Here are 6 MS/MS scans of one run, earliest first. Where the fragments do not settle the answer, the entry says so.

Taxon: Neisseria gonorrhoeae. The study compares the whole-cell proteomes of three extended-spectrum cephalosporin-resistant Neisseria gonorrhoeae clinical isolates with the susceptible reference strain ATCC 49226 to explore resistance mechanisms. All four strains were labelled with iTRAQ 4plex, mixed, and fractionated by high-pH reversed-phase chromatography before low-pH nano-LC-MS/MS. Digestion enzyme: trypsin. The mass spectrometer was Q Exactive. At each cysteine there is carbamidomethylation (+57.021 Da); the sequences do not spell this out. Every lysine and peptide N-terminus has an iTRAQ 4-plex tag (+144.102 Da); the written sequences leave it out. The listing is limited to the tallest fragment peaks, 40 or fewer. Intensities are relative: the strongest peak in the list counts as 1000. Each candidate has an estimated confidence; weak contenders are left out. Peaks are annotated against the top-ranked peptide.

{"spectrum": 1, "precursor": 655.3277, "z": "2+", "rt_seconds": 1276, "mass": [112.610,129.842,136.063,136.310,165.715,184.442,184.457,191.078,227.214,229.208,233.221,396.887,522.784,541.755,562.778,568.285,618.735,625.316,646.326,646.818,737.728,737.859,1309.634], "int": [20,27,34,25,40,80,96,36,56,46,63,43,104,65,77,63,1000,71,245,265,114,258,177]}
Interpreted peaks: none
Best hit: no peptide assigned

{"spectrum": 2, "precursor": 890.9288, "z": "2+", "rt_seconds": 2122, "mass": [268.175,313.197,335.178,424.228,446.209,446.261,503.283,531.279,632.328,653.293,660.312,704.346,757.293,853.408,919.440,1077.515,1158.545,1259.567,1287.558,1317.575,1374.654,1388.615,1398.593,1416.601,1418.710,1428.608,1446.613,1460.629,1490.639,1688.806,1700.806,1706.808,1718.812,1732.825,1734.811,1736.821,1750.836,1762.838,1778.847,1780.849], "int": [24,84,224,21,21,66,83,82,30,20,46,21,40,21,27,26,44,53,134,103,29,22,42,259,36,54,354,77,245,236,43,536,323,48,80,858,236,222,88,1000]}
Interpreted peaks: none
Best hit: no peptide assigned

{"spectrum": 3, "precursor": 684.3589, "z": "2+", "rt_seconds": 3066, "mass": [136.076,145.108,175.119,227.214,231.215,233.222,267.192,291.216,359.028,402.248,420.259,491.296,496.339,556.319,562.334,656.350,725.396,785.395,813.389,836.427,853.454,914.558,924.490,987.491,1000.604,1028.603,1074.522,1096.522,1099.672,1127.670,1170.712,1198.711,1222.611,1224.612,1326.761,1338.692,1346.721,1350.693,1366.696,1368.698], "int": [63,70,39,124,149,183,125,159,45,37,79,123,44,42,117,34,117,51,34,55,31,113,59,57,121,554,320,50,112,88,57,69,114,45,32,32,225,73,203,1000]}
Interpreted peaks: none
Best hit: no confident match

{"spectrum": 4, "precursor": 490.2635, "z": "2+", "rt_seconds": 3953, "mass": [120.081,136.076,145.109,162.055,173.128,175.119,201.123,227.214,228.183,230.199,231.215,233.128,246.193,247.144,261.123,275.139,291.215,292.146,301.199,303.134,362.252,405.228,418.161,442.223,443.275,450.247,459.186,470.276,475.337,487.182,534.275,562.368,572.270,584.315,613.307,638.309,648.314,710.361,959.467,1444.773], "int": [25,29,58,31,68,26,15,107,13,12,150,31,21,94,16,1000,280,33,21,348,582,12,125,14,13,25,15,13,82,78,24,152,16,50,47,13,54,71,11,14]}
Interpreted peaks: none
Best hit: no reliable match

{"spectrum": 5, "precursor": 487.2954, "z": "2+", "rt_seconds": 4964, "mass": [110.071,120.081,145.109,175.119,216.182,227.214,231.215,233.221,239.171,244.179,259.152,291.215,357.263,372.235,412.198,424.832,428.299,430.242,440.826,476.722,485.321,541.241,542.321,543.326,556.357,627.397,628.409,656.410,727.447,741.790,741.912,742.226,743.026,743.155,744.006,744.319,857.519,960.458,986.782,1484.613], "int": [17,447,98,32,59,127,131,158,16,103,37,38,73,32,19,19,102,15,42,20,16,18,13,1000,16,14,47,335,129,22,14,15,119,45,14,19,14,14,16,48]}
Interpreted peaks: none
Best hit: no confident match

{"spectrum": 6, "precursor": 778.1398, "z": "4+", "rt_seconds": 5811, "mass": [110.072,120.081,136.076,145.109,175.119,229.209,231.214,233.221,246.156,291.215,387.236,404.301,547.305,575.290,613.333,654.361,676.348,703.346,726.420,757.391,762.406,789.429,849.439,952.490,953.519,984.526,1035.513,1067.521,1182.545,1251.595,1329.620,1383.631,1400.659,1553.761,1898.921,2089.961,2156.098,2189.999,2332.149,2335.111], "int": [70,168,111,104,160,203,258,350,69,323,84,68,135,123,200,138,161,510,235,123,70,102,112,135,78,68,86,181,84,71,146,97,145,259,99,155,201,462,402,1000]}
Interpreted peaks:
mz,ion
110.072,H immonium
120.081,F immonium
136.076,Y immonium
145.109,whole tag
246.156,b1
291.215,y1
575.290,b4
703.346,b5
984.526,b8
Best hit: TSQNQPLAFDDYLEMLQRHEEEK, 0.60